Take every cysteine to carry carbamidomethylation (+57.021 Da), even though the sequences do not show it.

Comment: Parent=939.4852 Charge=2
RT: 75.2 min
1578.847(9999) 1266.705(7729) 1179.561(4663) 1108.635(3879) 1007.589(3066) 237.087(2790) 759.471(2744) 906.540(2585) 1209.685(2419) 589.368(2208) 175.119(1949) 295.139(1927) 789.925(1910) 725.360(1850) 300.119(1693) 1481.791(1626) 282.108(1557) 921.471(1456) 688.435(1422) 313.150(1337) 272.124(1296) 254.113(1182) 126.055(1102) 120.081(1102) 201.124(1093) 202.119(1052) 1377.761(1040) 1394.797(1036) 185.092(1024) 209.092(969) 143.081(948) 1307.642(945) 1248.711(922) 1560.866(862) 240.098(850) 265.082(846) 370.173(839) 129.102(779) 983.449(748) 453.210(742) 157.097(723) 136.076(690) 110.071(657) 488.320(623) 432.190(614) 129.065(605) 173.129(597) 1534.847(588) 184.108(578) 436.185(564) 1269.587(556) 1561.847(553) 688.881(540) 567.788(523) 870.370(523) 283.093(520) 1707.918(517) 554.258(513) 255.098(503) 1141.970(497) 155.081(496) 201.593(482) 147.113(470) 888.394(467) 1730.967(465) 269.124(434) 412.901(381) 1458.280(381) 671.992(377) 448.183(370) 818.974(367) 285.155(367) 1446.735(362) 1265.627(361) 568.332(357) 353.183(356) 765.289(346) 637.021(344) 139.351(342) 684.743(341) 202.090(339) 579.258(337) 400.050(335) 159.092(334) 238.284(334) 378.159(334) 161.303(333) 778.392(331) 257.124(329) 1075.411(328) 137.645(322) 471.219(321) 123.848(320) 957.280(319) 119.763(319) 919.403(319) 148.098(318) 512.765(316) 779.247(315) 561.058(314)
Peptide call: [Acetyl]-QEPSQGTTTFAVTSILR
Conf.: firm, 99%
Modified residues: acetylation on the N-terminus; Molecular formula: C81H132N22O29; Monoisotopic mass: 1876.9531 Da; Mass error: +1.5 ppm; Intensity explained: 55%; Precursor neutral mass: 1876.956 Da
Peaks accounted for:
- 175.119: y1 +R
- 488.320: y4 +SIL
- 589.368: y5 +T
- 688.435: y6 +V
- 759.471: y7 +A
- 906.540: y8 +F
- 1007.589: y9 +T
- 1108.635: y10 +T
- 1209.685: y11 +T
- 1266.705: y12 +G
- 1481.791: y14 +SQ
- 1578.847: y15 +P
- 789.925: y15(2+)
- 300.119: b2 +[Acetyl]-QE
- 688.881: y13-H2O(2+)
- 282.108: b2-H2O
- 283.093: b2-NH3
- 143.081: a1
- 272.124: a2
- 157.097: int(PS-CO)
- 173.129: int(VT-CO)
- 185.092: int(PS)
- 201.124: int(VT)
- 295.139: int(PSQ-H2O)
- 313.150: int(PSQ)
- 370.173: int(PSQG)
- 471.219: int(PSQGT)
- 120.081: immonium F

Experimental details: The sample was sourced from Homo sapiens. Recorded for this sample: clinical group: histologically normal; time: adult; material: rectum; extract: SDS-PAGE gel protein fractionation; method: gel fractionation, LTQ Orbitrap Elite; fraction: 15. Protease: trypsin. How were the ions fragmented? By HCD.